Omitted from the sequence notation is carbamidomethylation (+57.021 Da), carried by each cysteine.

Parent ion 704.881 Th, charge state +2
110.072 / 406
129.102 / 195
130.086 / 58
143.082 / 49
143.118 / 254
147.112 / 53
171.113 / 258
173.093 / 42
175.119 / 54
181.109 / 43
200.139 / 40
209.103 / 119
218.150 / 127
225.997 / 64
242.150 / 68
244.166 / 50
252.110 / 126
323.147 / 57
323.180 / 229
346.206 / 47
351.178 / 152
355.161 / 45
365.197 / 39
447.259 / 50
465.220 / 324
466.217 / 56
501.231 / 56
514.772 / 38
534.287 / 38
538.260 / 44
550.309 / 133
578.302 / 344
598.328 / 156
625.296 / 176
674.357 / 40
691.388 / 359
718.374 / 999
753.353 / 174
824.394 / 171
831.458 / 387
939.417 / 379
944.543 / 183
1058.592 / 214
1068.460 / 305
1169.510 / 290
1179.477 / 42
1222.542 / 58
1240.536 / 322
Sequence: AAAHNIIPSSTGAAK
Match confidence: 0.99
Modifications: none
Elemental formula: C60H101N19O20
Calculated mass: 1407.7470 Da
Matched intensity: 60%
Backbone bonds with an ion: 11 of 14
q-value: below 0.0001
Order taken from the database: P8-S9, G12-A13
Fragment matches:
m/z 110.072: imm. H
m/z 129.102: y(1)-H2O
m/z 130.086: y(1)-NH3
m/z 143.082: b(2)
m/z 147.112: y(1)
m/z 181.109: internal AH-CO
m/z 200.139: y(2)-H2O
m/z 209.103: internal AH
m/z 218.150: y(2)
m/z 252.110: internal HN
m/z 323.147: internal AHN
m/z 346.206: y(4)
m/z 351.178: b(4)
m/z 447.259: y(5)
m/z 465.220: b(5)
m/z 501.231: internal PSSTGA
m/z 534.287: y(6)
m/z 550.309: a(6)
m/z 578.302: b(6)
m/z 598.328: y(12)^2
m/z 674.357: b(7)-NH3
m/z 691.388: b(7)
m/z 718.374: y(8)
m/z 831.458: y(9)
m/z 944.543: y(10)
m/z 1058.592: y(11)
Another precursor seems to contribute: AVATEDAQSYAER/2 at m/z 705.83, with b(2) 171.113, y(1) 175.119, b(3) 242.150, y(4) 538.260, y(5) 625.296, y(6) 753.353, y(7) 824.394, y(8) 939.417, y(9) 1068.460, y(10) 1169.510

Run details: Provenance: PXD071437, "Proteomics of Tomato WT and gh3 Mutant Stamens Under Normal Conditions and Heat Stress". Derived from Solanum lycopersicum. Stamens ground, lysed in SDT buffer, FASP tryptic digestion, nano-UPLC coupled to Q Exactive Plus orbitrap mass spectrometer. Sample conditions: strain: Micro-Tom; material: stamens from 10 mm floral buds. Enzyme used for proteolysis: trypsin.